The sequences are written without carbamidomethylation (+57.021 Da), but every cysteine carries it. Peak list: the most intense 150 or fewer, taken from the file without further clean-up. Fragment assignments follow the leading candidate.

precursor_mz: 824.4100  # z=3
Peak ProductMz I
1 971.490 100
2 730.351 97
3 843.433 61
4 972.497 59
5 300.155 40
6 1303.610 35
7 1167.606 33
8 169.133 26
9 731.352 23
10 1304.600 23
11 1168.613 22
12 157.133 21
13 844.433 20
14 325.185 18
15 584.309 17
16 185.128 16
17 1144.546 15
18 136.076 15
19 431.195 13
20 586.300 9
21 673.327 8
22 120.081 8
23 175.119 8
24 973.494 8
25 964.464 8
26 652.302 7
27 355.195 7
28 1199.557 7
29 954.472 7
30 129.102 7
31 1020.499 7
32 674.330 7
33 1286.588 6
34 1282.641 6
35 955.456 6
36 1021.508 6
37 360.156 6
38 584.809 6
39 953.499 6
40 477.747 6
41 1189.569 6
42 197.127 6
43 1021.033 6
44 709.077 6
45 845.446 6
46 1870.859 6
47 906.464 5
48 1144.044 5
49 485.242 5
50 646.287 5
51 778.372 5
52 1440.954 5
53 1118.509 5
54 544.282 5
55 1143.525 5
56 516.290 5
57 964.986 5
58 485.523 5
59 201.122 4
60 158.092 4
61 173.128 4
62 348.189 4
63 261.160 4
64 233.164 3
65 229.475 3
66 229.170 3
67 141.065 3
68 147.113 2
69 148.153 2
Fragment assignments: 971.49 y8+, 730.35 y6+, 843.43 y7+, 972.50 y8+ M+1, 1167.61 y10+, 169.13 PV-CO internal, 731.35 y6+ M+1, 1168.61 y10+ M+1, 844.43 y7+ M+1, 325.19 PVQ internal, 584.31 y10++, 136.08 imm Y, 586.30 y4+, 673.33 y5+, 120.08 imm F, 175.12 y1+, 973.49 y8+ M+2, 954.47 y8-NH3+, 674.33 y5+ M+1, 584.81 y10++ M+1, 197.13 PV internal, 485.24 y3+, 158.09 y1-NH3+
Putative IDs:
1) [Acetyl]-KRMICEKMANPVQLGSTYFR, 0.85
2) another sequence or form, 0.15
Modified residues: acetylation on the N-terminus
Chemical formula: C107H175N31O30S3
Explained intensity: 61%
Cleavages seen: 8 of 19
Protein match: C-type lectin domain family 12 member A (CLEC12A, Q5QGZ9)
Residues: 244-263
Organism: Homo sapiens
Order not fixed by the main ion series: K1-N10, P11-V12, Y18-F19

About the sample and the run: organism=Homo sapiens. Digest: trypsin. Ion dissociation was performed by HCD.